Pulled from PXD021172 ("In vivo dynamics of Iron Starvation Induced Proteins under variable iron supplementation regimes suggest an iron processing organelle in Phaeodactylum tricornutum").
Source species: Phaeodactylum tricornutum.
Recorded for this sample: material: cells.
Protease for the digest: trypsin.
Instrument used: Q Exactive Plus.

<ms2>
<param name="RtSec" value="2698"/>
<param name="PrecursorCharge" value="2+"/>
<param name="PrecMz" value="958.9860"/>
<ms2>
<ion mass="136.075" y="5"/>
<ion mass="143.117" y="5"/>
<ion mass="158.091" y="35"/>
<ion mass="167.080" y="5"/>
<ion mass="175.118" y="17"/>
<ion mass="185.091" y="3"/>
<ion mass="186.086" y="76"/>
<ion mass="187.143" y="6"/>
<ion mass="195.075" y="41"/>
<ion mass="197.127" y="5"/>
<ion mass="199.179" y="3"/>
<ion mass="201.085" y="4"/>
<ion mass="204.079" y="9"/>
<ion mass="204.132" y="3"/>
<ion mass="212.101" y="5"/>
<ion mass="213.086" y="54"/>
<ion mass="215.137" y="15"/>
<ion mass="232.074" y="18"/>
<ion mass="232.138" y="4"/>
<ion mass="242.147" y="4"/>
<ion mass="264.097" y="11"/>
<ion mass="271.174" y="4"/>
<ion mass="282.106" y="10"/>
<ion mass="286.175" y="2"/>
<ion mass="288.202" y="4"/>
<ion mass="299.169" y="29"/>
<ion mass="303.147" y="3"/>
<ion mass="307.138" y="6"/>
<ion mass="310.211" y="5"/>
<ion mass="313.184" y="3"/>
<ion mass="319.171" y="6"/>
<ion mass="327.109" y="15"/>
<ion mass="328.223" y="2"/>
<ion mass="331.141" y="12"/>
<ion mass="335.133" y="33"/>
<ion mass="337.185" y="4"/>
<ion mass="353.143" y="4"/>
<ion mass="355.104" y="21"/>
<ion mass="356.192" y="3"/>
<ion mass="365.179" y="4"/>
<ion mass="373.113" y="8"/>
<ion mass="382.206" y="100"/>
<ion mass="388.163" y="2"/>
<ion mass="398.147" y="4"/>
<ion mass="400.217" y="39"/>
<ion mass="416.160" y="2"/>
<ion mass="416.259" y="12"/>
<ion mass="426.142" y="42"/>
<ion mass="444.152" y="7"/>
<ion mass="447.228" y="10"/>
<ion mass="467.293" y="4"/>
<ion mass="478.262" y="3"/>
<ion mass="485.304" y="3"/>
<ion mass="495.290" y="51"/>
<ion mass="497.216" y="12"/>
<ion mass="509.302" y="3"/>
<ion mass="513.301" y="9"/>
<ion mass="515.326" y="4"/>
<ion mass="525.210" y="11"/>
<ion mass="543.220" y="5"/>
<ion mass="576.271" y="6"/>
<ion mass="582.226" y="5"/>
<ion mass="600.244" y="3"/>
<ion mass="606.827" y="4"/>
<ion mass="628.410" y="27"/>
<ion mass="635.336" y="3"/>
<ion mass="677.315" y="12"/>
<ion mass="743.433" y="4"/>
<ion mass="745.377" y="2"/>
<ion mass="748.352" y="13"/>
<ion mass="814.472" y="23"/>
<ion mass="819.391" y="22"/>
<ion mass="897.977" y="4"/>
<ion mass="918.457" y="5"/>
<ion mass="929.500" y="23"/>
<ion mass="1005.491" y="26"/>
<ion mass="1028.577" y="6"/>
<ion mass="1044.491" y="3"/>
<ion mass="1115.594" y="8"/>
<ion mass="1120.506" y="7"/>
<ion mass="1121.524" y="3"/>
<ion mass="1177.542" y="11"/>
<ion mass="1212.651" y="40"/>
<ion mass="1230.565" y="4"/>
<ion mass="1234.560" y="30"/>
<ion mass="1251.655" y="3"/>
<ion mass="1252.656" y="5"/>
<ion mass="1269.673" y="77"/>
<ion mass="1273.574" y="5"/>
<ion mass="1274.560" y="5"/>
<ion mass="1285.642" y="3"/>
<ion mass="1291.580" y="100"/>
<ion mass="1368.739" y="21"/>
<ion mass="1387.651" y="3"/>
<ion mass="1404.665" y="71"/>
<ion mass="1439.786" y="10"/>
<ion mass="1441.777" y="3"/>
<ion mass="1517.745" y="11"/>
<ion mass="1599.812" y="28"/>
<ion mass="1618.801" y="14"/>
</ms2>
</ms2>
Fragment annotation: 175.12 y1 | 232.14 y2 | 319.17 y3 | 447.23 y4 | 576.27 y5 | 677.32 y6 | 748.35 y7 | 819.39 y8 | 918.46 y9 | 1005.49 y10 | 1120.51 y11 | 1177.54 y12 | 1234.56 y13 | 1291.58 y14 | 1404.67 y15 | 1517.75 y16 | 1618.80 y17 | 186.09 b2 | 299.17 b3 | 400.22 b4 | 513.30 b5 | 1273.57 y14-H2O | 1274.56 y14-NH3 | 382.21 b4-H2O | 495.29 b5-H2O | 158.09 a2 | 271.17 a3 | 485.30 a5 | 187.14 int IT-CO | 197.13 int IT-H2O | 215.14 int IT | 242.15 int VAA | 286.18 int AIT | 310.21 int ITI-H2O | 328.22 int ITI
Candidate sequences:
1. (+57.02)-GAITIIGGGDSVAATEQSGR, medium, 75%
Precursor neutral mass: 1915.957 Da